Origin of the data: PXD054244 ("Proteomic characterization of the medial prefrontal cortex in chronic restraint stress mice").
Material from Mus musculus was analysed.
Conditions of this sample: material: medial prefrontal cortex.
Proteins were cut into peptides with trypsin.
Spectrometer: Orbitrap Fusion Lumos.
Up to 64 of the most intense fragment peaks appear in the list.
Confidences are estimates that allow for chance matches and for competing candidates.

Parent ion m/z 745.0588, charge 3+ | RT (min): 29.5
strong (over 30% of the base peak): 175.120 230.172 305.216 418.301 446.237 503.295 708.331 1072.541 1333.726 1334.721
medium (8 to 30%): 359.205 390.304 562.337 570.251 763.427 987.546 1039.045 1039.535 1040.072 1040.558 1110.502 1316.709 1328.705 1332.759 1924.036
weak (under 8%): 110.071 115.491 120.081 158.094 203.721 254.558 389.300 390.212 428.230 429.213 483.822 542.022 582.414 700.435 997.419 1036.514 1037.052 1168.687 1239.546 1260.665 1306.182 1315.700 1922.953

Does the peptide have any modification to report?
Yes, a TMTpro tag on the N-terminus and a TMTpro tag on K1.

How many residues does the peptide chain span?
14 amino acid residues.

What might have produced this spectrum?
[TMTpro]-K[TMTpro]QEELSSDFDSPSR 99%

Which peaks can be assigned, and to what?
  175.120 y1 +R
  359.205 y3 +PS
  446.237 y4 +S
  708.331 y6 +FD
  997.419 y9 +SSD
  1110.502 y10 +L
  1239.546 y11 +E
  562.337 b4++
  763.427 b8++
  158.094 y1-NH3
  428.230 y4-H2O
  429.213 y4-NH3
  120.081 F immonium
  305.216 tag ion

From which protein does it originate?
Rho GTPase-activating protein 20 (Arhgap20, Q6IFT4), residues 985 to 998.

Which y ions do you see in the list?
y1, y3, y4, y6, y9, y10 and y11.